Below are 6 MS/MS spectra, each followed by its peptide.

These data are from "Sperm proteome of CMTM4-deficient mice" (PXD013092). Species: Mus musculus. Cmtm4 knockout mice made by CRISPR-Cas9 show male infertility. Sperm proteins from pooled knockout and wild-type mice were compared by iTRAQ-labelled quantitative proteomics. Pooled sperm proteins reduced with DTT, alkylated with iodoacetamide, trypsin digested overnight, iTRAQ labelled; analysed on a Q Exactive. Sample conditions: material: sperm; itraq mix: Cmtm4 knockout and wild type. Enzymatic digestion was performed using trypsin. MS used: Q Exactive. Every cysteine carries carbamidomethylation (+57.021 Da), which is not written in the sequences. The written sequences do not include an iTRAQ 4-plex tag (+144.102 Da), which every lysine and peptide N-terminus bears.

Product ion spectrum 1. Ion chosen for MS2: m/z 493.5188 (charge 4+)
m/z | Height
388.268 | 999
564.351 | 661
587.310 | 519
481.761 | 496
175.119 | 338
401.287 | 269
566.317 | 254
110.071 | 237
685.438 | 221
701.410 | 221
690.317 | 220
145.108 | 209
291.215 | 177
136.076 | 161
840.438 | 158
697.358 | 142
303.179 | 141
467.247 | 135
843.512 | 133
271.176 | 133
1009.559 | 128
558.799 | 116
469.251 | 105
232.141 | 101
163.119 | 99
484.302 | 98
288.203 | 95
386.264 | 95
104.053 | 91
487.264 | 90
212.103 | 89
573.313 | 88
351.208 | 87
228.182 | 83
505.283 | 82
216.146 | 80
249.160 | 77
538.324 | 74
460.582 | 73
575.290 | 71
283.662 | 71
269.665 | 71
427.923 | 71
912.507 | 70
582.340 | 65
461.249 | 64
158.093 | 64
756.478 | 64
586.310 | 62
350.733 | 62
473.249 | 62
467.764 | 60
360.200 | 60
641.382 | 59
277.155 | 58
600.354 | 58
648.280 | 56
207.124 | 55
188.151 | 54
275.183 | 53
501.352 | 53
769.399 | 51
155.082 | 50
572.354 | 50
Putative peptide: ASGTNDKPGGPHYILR
Chance of being right: 99%
Fragment annotation: y4+ = 564.351, b10++ = 587.310, b7++ = 481.761, y1+ = 175.119, y3+ = 401.287, immonium H = 110.071, y5+ = 701.410, b6+ = 690.317, cleaved tag = 145.108, immonium Y = 136.076, b2+ = 303.179, y2-NH3+ = 271.176, y9+ = 1009.559, b9++ = 558.799, internal KPGG = 484.302, y2+ = 288.203, internal PGG = 212.103, y5++ = 351.208, y9++ = 505.283, b1+ = 216.146, internal YI-CO = 249.160, b5+ = 575.290, y10+++ = 427.923, y8+ = 912.507, b4+ = 461.249, y1-NH3+ = 158.093, b7-NH3++ = 473.249, b3+ = 360.200, y10++ = 641.382, internal YI = 277.155, a1+ = 188.151, a2+ = 275.183, internal PG = 155.082

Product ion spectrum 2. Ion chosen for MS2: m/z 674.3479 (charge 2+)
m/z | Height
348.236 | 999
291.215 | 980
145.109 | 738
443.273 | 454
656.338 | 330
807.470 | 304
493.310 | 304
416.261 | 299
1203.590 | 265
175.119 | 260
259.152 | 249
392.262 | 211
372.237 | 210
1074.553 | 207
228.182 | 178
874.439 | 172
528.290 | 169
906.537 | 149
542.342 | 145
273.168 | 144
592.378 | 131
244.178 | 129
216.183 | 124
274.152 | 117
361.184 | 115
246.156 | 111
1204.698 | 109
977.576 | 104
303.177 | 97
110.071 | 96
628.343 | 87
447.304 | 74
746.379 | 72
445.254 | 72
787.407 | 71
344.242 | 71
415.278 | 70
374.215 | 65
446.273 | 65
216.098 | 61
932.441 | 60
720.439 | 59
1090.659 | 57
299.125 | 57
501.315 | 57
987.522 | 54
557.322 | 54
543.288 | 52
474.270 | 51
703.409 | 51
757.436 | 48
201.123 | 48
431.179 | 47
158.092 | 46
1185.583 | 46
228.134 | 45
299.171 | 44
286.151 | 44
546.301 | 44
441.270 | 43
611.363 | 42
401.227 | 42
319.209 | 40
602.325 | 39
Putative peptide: ESLSNAADLQR
Chance of being right: 90%
Fragment annotation: cleaved tag = 145.109, y6-NH3+ = 656.338, y3+ = 416.261, y1+ = 175.119, y10+ = 1074.553, y8+ = 874.439, b1+ = 274.152, b2+ = 361.184, a1+ = 246.156, y2+ = 303.177, b6+ = 746.379, y7+ = 787.407, a3+ = 446.273, b8+ = 932.441, y9+ = 987.522, b4-H2O+ = 543.288, b3+ = 474.270, y1-NH3+ = 158.092, y2-NH3+ = 286.151, y5+ = 602.325

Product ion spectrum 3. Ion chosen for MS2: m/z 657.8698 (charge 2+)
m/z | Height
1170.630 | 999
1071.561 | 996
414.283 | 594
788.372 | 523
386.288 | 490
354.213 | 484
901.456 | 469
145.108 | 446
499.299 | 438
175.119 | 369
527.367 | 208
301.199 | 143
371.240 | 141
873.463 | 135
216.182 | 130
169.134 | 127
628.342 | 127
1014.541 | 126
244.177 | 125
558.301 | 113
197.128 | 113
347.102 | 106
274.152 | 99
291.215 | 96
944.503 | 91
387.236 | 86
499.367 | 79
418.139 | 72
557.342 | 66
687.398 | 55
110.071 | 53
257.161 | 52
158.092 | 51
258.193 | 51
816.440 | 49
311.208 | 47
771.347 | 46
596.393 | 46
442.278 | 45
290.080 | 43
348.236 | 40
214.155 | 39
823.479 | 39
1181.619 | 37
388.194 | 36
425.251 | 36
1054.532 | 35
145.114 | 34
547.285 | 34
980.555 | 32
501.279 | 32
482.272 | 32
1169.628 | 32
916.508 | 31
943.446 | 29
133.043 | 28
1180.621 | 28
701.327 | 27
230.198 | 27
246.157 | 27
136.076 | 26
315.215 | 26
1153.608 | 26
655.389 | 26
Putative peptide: VGLICEGAPVR
Chance of being right: 99%
Fragment annotation: y10+ = 1071.561, b3+ = 414.283, y7+ = 788.372, a3+ = 386.288, y3-NH3+ = 354.213, y8+ = 901.456, cleaved tag = 145.108, y5+ = 499.299, y1+ = 175.119, b4+ = 527.367, b2+ = 301.199, y3+ = 371.240, b7+ = 873.463, a1+ = 216.182, internal PV-CO = 169.134, y6+ = 628.342, y9+ = 1014.541, b1+ = 244.177, internal PV = 197.128, internal CEG = 347.102, b8+ = 944.503, internal CEGA = 418.139, b5+ = 687.398, y2-NH3+ = 257.161, y1-NH3+ = 158.092, b6+ = 816.440, y7-NH3+ = 771.347, y4+ = 442.278, internal CE = 290.080, y4-NH3+ = 425.251, y10-NH3+ = 1054.532, y5-NH3+ = 482.272, a8+ = 916.508, immonium C(cam) = 133.043

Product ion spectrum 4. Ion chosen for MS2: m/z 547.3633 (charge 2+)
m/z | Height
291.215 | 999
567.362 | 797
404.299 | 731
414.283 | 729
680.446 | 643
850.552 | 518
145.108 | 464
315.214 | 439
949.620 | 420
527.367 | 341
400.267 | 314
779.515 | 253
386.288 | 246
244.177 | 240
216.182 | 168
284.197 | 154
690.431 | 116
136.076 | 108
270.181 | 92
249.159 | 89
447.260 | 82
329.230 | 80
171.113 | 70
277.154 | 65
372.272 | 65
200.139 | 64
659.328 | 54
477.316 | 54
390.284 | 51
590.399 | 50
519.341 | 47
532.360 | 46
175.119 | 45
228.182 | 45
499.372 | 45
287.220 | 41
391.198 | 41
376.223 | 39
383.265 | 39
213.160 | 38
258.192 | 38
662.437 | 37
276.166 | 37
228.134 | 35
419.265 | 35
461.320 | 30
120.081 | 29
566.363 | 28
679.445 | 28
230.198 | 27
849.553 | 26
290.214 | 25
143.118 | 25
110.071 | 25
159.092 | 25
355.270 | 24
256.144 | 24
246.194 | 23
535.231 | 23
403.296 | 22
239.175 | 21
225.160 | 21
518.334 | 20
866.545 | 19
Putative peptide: VAVLYLK
Chance of being right: 99%
Fragment annotation: y1+ = 291.215, y3+ = 567.362, y2+ = 404.299, b3+ = 414.283, y4+ = 680.446, y6+ = 850.552, cleaved tag = 145.108, b2+ = 315.214, b4+ = 527.367, y5+ = 779.515, a3+ = 386.288, b1+ = 244.177, a1+ = 216.182, internal AVL = 284.197, b5+ = 690.431, immonium Y = 136.076, internal LY-CO = 249.159, internal AVLY = 447.260, internal AV = 171.113, internal LY = 277.154, a4+ = 499.372, a2+ = 287.220, internal VLY = 376.223, internal VL = 213.160, y4-H2O+ = 662.437, internal AV-CO = 143.118

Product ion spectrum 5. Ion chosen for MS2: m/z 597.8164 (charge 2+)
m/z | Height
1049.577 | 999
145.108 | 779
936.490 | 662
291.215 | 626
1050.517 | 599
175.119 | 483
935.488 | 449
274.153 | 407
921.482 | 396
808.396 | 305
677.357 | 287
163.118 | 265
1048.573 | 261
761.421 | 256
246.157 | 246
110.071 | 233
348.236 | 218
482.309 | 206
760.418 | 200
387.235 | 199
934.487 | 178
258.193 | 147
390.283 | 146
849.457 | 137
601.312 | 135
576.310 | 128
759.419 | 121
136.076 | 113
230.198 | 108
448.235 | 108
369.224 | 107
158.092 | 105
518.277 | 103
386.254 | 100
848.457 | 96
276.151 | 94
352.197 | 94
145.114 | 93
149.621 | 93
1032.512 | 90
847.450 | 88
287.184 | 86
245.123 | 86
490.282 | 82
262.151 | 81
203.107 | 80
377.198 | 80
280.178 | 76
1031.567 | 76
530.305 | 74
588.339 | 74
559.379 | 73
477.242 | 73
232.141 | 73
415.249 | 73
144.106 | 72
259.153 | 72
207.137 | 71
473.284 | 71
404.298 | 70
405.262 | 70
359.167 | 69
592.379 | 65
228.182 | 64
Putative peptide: EIMTVTNSR
Chance of being right: 99%
Fragment annotation: cleaved tag = 145.108, y1+ = 175.119, b1+ = 274.153, y8+ = 921.482, y7+ = 808.396, y6+ = 677.357, a1+ = 246.157, b2+ = 387.235, b4-H2O+ = 601.312, y5+ = 576.310, b2-H2O+ = 369.224, y1-NH3+ = 158.092, b3+ = 518.277, y2-NH3+ = 245.123, a3+ = 490.282, y2+ = 262.151, y4+ = 477.242, y3-NH3+ = 359.167

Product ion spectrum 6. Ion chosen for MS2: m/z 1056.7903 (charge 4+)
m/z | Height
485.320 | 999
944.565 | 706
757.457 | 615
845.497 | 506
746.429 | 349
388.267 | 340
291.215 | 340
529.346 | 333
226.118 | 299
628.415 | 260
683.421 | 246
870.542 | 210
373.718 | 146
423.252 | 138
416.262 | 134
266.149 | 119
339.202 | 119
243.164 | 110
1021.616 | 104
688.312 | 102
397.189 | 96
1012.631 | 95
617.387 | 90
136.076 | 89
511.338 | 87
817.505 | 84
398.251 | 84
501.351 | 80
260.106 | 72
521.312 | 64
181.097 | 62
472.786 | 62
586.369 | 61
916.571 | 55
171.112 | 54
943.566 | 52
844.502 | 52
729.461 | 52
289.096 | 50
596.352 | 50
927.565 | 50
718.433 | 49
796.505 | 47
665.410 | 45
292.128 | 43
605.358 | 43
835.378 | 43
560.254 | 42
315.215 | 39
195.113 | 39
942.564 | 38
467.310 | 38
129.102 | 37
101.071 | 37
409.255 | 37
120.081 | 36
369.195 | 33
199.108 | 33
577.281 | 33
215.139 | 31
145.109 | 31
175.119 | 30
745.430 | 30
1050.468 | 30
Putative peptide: KAEEVVPPAMYQFSQYVCQQTGLEMPQLPTPPK
Chance of being right: 90%
Fragment annotation: y3+ = 485.320, b6+ = 944.565, b5+ = 845.497, b4+ = 746.429, y2+ = 388.267, y1+ = 291.215, internal PQ = 226.118, y5+ = 683.421, b4++ = 373.718, b5++ = 423.252, internal PPA = 266.149, internal PQL = 339.202, y3++ = 243.164, y8+ = 1021.616, internal PPAMYQ = 688.312, internal PPAM = 397.189, b3+ = 617.387, immonium Y = 136.076, a5+ = 817.505, internal VC = 260.106, b7++ = 521.312, internal PT-H2O = 181.097, b6++ = 472.786, y4+ = 586.369, a6+ = 916.571, internal GL = 171.112, internal CQ = 289.096, b9-H2O++ = 596.352, a4+ = 718.433, y6+ = 796.505, y5-H2O+ = 665.410, internal YQ = 292.128, b9++ = 605.358, internal PPAMY = 560.254, internal PP = 195.113, y3-H2O+ = 467.310, immonium Q = 101.071, immonium F = 120.081, internal PT = 199.108, cleaved tag = 145.109